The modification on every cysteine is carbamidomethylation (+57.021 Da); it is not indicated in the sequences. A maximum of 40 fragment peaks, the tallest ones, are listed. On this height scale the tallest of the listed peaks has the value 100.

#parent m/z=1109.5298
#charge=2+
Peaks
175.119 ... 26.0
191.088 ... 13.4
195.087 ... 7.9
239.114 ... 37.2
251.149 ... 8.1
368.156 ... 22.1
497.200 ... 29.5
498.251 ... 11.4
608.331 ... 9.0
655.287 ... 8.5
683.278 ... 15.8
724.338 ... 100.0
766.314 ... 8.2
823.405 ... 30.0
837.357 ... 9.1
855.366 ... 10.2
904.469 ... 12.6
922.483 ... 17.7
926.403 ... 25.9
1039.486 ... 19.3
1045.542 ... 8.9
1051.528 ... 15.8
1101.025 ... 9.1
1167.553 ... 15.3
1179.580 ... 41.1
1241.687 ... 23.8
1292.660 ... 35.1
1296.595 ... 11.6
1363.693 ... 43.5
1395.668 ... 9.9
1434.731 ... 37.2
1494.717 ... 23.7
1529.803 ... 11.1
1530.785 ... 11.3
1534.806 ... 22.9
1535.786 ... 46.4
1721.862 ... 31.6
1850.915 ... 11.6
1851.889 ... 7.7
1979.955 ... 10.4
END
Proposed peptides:
1) THEEWTAALQEVVPEHADR (0.99)
Calculated monoisotopic mass: 2217.0451 Da | Precursor error: -0.0 ppm | Cleavages seen: 13 of 18 | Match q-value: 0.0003 | Protein: NB-ARC domain protein (SRIMR7_12925, A0ABY3YYC4) | Residues: 82-100 | Taxon: Streptomyces rimosus | Precursor neutral mass: 2217.045 Da
Fragment assignments: y(1) 175.12, b(2) 239.11, b(3) 368.16, b(4) 497.20, a(5) 655.29, b(5) 683.28, y(6) 724.34, b(6)-H2O 766.31, y(7) 823.41, b(7)-H2O 837.36, b(7) 855.37, y(8)-H2O 904.47, y(8) 922.48, b(8) 926.40, b(9) 1039.49, y(9) 1051.53, precursor-NH3 2+ 1101.03, b(10) 1167.55, y(10) 1179.58, y(11) 1292.66, b(11) 1296.60, y(12) 1363.69, b(12) 1395.67, y(13) 1434.73, b(13) 1494.72, y(14) 1535.79, y(15) 1721.86, y(16) 1850.92, y(17) 1979.96

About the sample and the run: Taxon: Streptomyces rimosus subsp. rimosus. Conditions of this sample: material: cells. The digest was prepared with trypsin. What were the spectra measured on? Q Exactive HF. These are deconvoluted peaks, so an ion of higher charge, the precursor included, can appear at its 1+ m/z.